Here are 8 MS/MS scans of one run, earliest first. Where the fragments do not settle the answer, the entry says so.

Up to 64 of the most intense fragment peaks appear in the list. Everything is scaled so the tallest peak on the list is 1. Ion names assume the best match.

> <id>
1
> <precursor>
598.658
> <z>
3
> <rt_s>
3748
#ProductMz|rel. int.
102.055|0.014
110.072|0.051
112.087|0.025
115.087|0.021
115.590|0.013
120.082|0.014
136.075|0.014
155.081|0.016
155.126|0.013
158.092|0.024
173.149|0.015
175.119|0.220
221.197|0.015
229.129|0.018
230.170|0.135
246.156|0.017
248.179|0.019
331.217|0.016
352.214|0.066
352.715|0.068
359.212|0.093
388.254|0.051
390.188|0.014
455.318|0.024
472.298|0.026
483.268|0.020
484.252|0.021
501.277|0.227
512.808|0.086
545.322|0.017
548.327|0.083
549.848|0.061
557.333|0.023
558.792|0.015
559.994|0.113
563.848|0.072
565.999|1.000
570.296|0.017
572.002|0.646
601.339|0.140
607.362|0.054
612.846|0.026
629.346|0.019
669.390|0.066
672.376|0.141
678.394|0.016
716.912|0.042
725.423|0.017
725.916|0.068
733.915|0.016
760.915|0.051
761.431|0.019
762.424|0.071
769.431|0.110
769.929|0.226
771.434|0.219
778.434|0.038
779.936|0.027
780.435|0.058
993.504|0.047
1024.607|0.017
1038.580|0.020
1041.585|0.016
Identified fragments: 102.055 = imm E, 112.087 = imm R-NH3, 155.081 = int(PG), 158.092 = y1-NH3, 175.119 = y1, 229.129 = y2-NH3, 230.170 = intact tag, 246.156 = y2, 331.217 = a1, 359.212 = b1, 455.318 = int(PK(+229.16)), 472.298 = b2, 483.268 = y5-H2O, 484.252 = y5-NH3, 501.277 = y5, 512.808 = y8-H3PO4 2+, 548.327 = y9-H3PO4 2+, 563.848 = b6 2+, 565.999 = precursor-H3PO4 3+, 570.296 = y6-H3PO4, 601.339 = b3, 612.846 = y10-H3PO4 2+, 669.390 = y11-H3PO4 2+, 672.376 = b4, 725.916 = b10-H3PO4 2+, 761.431 = b11-H3PO4 2+, 769.431 = b5, 1024.607 = y8-H3PO4
Rank 1: (+229.16)-EIEAPK(+229.16)S(+79.97)PGTAR (98%)
Molecular formula: C69[13C]8H131N18[15N]2O26P | Matched intensity: 56% | Bond coverage: 9 of 11 | Organism: Mus musculus

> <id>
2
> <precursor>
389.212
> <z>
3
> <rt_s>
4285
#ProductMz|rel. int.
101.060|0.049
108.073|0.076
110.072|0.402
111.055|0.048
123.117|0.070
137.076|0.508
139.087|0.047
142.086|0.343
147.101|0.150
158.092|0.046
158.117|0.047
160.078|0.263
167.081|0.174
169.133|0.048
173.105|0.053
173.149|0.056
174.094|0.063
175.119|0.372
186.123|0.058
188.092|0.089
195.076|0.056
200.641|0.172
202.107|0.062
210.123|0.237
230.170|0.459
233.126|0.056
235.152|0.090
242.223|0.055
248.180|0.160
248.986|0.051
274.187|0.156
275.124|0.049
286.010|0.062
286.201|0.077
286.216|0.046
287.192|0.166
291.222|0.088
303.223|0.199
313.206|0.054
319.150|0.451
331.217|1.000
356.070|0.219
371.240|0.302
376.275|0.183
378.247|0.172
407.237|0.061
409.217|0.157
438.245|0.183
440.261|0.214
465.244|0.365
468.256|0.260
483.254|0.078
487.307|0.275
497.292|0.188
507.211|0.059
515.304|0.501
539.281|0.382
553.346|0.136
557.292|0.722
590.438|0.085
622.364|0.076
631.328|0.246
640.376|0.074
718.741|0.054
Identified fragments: 158.092 = y1-NH3, 175.119 = y1, 186.123 = y3 2+, 230.170 = intact tag, 274.187 = y2, 303.223 = a1, 331.217 = b1, 371.240 = y3, 440.261 = y4-H3PO4, 487.307 = a3, 497.292 = b3-H2O, 515.304 = b3, 553.346 = y5-H3PO4, 640.376 = y6-H3PO4
Rank 1: (+229.16)-TPSIS(+79.97)PVR (99%)
Molecular formula: C45[13C]4H86N12[15N]O17P | Matched intensity: 34% | Bond coverage: 5 of 7 | Organism: Mus musculus

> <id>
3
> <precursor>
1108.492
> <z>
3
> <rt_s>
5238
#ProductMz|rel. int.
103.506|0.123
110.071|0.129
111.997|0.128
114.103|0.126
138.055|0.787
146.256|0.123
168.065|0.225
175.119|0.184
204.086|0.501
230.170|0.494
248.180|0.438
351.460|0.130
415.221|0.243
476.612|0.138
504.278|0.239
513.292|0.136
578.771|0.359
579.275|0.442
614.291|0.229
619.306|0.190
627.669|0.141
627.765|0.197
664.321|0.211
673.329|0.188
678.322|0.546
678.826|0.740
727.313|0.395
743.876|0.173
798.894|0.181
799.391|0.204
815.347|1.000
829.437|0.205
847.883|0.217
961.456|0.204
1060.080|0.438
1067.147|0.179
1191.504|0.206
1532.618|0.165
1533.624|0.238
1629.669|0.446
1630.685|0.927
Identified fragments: 175.119 = y1, 230.170 = intact tag, 415.221 = b6-H3PO4 2+, 504.278 = y4, 578.771 = b9-H3PO4 2+, 579.275 = b9-H3PO4 2+ isotope, 614.291 = b10-H3PO4 2+, 619.306 = y5, 627.765 = b9 2+, 678.322 = b11-H3PO4 2+, 678.826 = b11-H3PO4 2+ isotope, 727.313 = b11 2+, 798.894 = b13-H3PO4 2+, 799.391 = b13-H3PO4 2+ isotope, 815.347 = y14 2+, 829.437 = b6-H3PO4, 847.883 = b13 2+, 961.456 = y8, 1191.504 = y10, 1532.618 = y13, 1533.624 = y13 isotope, 1629.669 = y14
Rank 1: (+229.16)-TSRGS(+79.97)EPDDAQLQPPEDDDVNEDTVER (45%) / (+229.16)-TS(+79.97)RGSEPDDAQLQPPEDDDVNEDTVER (25%) / (+229.16)-T(+79.97)SRGSEPDDAQLQPPEDDDVNEDTVER (20%)
The peaks do not settle the modification site.
Organism: Mus musculus

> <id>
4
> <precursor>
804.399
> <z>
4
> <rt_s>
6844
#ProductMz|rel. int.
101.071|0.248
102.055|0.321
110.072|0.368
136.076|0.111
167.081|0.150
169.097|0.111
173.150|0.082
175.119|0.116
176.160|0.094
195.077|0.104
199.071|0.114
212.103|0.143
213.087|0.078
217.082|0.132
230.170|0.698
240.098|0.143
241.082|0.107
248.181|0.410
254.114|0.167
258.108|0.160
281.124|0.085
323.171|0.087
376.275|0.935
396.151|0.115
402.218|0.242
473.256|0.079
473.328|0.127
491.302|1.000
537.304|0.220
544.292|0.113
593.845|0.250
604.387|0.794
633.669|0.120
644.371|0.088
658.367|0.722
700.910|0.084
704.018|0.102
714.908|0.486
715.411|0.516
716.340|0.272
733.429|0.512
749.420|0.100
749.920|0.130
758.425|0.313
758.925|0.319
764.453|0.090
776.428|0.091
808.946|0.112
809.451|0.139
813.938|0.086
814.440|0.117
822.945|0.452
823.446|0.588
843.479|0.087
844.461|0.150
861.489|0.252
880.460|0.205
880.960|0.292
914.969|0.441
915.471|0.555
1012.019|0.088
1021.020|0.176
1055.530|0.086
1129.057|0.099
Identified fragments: 101.071 = imm Q, 102.055 = imm E, 199.071 = int(SE-H2O), 212.103 = int(PN), 217.082 = int(SE), 230.170 = intact tag, 240.098 = int(EQ-H2O), 258.108 = int(EQ), 376.275 = y1, 402.218 = b2, 473.256 = b3, 491.302 = y2, 537.304 = b7 2+, 544.292 = b4, 593.845 = b8 2+, 604.387 = y3, 658.367 = b9 2+, 714.908 = b10 2+, 715.411 = b10 2+ isotope, 716.340 = b6, 733.429 = y4, 749.420 = b11-H2O 2+, 749.920 = b11-H2O 2+ isotope, 758.425 = b11 2+, 758.925 = b11 2+ isotope, 813.938 = b12-H2O 2+, 814.440 = b12-H2O 2+ isotope, 822.945 = b12 2+, 823.446 = b12 2+ isotope, 843.479 = y5-H2O, 844.461 = y5-NH3, 861.489 = y5, 880.460 = b13 2+, 880.960 = b13 2+ isotope, 914.969 = b14-H3PO4 2+, 915.471 = b14-H3PO4 2+ isotope
Rank 1: (+229.16)-GDAAGDK(+229.16)LELSEDS(+79.97)PNSEQELDK(+229.16) (95%)
Molecular formula: C123[13C]12H220N30[15N]3O54P | Matched intensity: 77% | Bond coverage: 16 of 22

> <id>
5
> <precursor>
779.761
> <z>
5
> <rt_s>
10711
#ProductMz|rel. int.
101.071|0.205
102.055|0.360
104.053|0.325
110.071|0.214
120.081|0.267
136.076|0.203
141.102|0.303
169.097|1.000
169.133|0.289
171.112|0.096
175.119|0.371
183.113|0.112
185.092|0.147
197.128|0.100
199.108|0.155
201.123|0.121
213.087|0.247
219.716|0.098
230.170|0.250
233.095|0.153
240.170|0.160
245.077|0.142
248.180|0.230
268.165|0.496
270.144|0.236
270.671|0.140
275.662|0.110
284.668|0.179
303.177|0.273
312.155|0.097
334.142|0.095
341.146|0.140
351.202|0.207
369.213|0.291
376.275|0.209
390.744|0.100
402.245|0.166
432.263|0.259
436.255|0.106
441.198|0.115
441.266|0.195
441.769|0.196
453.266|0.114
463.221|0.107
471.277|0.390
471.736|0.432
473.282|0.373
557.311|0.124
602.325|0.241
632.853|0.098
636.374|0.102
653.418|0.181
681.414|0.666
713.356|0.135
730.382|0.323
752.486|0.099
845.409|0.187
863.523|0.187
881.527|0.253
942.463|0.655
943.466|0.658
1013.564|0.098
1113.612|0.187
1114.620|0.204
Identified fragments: 101.071 = imm Q, 102.055 = imm E, 104.053 = imm M, 175.119 = y1, 230.170 = intact tag, 268.165 = int(PAV), 270.144 = int(TPA), 303.177 = y2, 312.155 = int(PVD), 334.142 = int(TMT), 341.146 = int(PDQ), 369.213 = int(TPAV), 402.245 = y3, 436.255 = int(PAVPA), 441.198 = int(PVDE), 453.266 = b3-H2O, 463.221 = y8-NH3 2+, 471.277 = b3, 471.736 = y8 2+, 473.282 = y4, 602.325 = y5, 653.418 = a5, 681.414 = b5, 713.356 = y6-NH3, 730.382 = y6, 845.409 = y7, 863.523 = b7-H2O, 881.527 = b7, 942.463 = y8, 943.466 = y8 isotope, 1113.612 = b9, 1114.620 = b9 isotope
Rank 1: (+229.16)-GPSPLVTMTPAVPAVT(+79.97)PVDEES(+79.97)SDGEPDQEAVQR (35%) / (+229.16)-GPSPLVTMTPAVPAVT(+79.97)PVDEESS(+79.97)DGEPDQEAVQR (30%) / (+229.16)-GPSPLVTMTPAVPAVTPVDEES(+79.97)S(+79.97)DGEPDQEAVQR (15%) / something else (20%)
The peaks do not settle the modification site.

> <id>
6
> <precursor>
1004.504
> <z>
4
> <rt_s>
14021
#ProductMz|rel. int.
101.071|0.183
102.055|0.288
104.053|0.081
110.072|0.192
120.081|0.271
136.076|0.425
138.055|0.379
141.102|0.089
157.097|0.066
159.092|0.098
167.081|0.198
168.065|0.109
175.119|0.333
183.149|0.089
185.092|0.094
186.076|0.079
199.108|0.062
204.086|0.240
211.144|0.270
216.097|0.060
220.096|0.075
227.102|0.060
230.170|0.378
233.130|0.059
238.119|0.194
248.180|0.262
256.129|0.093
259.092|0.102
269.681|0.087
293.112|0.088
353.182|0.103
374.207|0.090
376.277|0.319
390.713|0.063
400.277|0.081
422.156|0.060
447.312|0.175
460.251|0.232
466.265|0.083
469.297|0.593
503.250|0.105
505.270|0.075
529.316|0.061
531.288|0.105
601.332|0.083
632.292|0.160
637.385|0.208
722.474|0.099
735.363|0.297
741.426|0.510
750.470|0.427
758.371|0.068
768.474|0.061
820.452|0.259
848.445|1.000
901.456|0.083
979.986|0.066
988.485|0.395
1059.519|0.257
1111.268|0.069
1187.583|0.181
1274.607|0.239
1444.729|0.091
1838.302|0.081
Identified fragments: 101.071 = imm Q, 102.055 = imm E, 136.076 = imm Y, 157.097 = int(PS-CO), 167.081 = int(PS-H2O), 175.119 = y1, 183.149 = int(IP-CO), 185.092 = int(PS), 211.144 = int(IP), 216.097 = int(SQ), 230.170 = intact tag, 238.119 = int(PSA-H2O), 256.129 = int(PSA), 259.092 = int(EE), 293.112 = int(YE), 353.182 = int(PSAP), 374.207 = int(PLY), 400.277 = b2, 422.156 = int(YEE), 460.251 = y4, 466.265 = int(PAIPS), 469.297 = b3-H3PO4, 503.250 = int(PLYE), 531.288 = y5, 632.292 = int(PLYEE), 637.385 = b5-H3PO4, 735.363 = b5, 741.426 = y7, 750.470 = b6-H3PO4, 820.452 = a6, 848.445 = b6, 901.456 = y8, 988.485 = y9, 1059.519 = y10, 1187.583 = y11, 1274.607 = y12, 1444.729 = y14
Rank 1: (+229.16)-AVS(+79.97)PAIPSAPLYEEITYSGISDGLSQASC(+57.02)PLAGLDR (90%)
Molecular formula: C170[13C]4H278N42[15N]O61PS | Matched intensity: 71% | Bond coverage: 13 of 35 | Organism: Mus musculus

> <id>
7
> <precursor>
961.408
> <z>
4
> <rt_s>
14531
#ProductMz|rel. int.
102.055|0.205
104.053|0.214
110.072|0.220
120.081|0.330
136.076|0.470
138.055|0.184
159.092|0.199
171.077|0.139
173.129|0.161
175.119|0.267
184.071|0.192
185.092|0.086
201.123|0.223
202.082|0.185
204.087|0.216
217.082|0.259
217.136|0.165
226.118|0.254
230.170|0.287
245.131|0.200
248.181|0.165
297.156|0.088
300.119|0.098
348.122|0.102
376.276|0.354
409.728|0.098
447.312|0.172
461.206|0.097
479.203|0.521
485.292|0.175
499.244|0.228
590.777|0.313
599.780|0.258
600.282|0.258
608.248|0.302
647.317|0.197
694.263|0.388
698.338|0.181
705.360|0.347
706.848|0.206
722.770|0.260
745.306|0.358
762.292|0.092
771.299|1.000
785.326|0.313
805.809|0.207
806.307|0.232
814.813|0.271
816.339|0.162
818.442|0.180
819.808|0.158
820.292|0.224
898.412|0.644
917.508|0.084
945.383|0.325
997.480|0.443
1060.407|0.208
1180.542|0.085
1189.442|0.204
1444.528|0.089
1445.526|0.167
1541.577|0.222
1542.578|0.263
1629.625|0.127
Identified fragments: 102.055 = imm E, 104.053 = imm M, 110.072 = imm H, 173.129 = int(SL-CO), 175.119 = y1, 184.071 = int(NS-H2O), 185.092 = int(SP), 201.123 = int(SL), 202.082 = int(NS), 217.082 = int(SE), 217.136 = int(ML-CO), 230.170 = intact tag, 245.131 = int(ML), 348.122 = int(SEM), 461.206 = int(SEML), 479.203 = y4, 485.292 = b3-H3PO4, 608.248 = y5, 694.263 = y12-H3PO4 2+, 722.770 = y13-H3PO4 2+, 745.306 = y6, 771.299 = y14-H3PO4 2+, 785.326 = b5, 814.813 = y15-H3PO4 2+, 816.339 = y7, 820.292 = y14 2+, 898.412 = b6, 945.383 = y8, 997.480 = b7, 1060.407 = y9, 1180.542 = b9-H2O, 1189.442 = y10, 1444.528 = y13-H3PO4, 1541.577 = y14-H3PO4, 1542.578 = y14-H3PO4 isotope
Rank 1: (+229.16)-SS(+79.97)VSDLVNSLTSEMLMLSPGS(+79.97)EEDEAHEGC(+57.02)SR (50%) / (+229.16)-S(+79.97)SVSDLVNSLTSEMLMLSPGS(+79.97)EEDEAHEGC(+57.02)SR (35%) / (+229.16)-SSVS(+79.97)DLVNSLTSEMLMLSPGS(+79.97)EEDEAHEGC(+57.02)SR (10%)
The peaks do not settle the modification site.
Organism: Mus musculus

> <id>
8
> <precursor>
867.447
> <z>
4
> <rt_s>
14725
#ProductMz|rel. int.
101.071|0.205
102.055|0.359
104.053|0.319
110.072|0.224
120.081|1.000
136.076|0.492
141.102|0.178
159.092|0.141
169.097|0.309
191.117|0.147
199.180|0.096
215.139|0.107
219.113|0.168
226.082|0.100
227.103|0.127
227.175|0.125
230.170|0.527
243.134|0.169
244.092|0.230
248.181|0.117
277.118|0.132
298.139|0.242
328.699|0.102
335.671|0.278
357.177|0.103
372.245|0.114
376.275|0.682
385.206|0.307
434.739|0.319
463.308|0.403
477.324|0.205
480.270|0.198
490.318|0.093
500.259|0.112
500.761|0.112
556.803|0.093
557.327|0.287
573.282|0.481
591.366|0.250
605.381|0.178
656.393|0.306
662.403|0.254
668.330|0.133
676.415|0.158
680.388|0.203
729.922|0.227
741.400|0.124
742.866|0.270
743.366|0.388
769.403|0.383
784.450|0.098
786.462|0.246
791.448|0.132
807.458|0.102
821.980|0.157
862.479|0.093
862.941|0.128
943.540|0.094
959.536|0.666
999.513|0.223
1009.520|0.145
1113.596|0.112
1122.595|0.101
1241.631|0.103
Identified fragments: 101.071 = imm Q, 102.055 = imm E, 104.053 = imm M, 120.081 = imm F, 136.076 = imm Y, 230.170 = intact tag, 298.139 = int(PAE), 357.177 = int(LEN), 376.275 = y1, 463.308 = y2, 480.270 = y7 2+, 573.282 = b3, 591.366 = y3, 662.403 = y4, 769.403 = b5, 791.448 = y5, 862.479 = y6, 862.941 = precursor-H2O 4+, 959.536 = y7, 999.513 = b7, 1241.631 = b9
Rank 1: (+229.16)-DNNPVVMLENELMYGVAFELPAEAQSK(+229.16) (90%)
Molecular formula: C148[13C]8H246N34[15N]2O48S2 | Matched intensity: 49% | Bond coverage: 11 of 26 | Organism: Mus musculus

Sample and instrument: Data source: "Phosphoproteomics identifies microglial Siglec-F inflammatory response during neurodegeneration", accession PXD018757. Origin (species): Mus musculus. The sample: method: TMT labelled, phosphopeptide enrichment, LC-MS/MS. Cleavage enzyme: trypsin. The fragments were produced by HCD.